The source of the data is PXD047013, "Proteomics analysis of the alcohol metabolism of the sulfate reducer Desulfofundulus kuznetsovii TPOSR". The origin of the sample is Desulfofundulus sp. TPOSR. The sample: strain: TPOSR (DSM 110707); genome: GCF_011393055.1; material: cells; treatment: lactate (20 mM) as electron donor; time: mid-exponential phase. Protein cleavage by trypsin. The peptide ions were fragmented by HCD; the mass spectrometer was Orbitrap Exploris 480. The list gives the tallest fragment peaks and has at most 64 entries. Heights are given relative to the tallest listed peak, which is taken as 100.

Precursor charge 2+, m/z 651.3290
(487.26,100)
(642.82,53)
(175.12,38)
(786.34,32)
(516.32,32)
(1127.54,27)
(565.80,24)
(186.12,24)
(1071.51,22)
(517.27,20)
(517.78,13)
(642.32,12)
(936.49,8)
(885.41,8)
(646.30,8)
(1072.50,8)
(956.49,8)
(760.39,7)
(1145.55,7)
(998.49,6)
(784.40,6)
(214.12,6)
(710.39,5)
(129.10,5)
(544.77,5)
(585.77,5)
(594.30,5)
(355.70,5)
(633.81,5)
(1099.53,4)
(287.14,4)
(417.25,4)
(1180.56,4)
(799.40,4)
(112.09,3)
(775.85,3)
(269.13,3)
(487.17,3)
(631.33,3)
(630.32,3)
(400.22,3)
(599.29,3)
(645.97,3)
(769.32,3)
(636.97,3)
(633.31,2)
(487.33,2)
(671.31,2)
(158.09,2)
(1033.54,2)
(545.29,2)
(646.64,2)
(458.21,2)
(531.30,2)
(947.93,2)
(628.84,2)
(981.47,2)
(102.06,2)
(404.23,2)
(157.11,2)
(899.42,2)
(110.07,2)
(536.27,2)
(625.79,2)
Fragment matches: 175.12 [y1], 417.25 [y3], 516.32 [y4], 760.39 [y6], 487.26 [y8^2], 544.77 [y9^2], 214.12 [b2], 671.31 [b6], 786.34 [b7], 885.41 [b8], 998.49 [b9], 1127.54 [b10], 157.11 [y1-H2O], 158.09 [y1-NH3], 287.14 [y2-NH3], 400.22 [y3-NH3], 956.49 [y8-NH3], 1071.51 [y9-NH3], 769.32 [b7-NH3], 981.47 [b9-NH3], 186.12 [a2], 642.32 [precursor-H2O^2], 642.82 [precursor-NH3^2], 102.06 [immonium E], 112.09 [immonium R-NH3]
Suggested sequence: NVDGREDVLER [99%]
PTMs: none; Chemical formula: C52H88N18O21; Monoisotopic mass: 1300.6371 Da; Matched intensity: 68%; Precursor neutral mass: 1300.643 Da; Order not fixed by the main ion series: N1-V2, G4-R5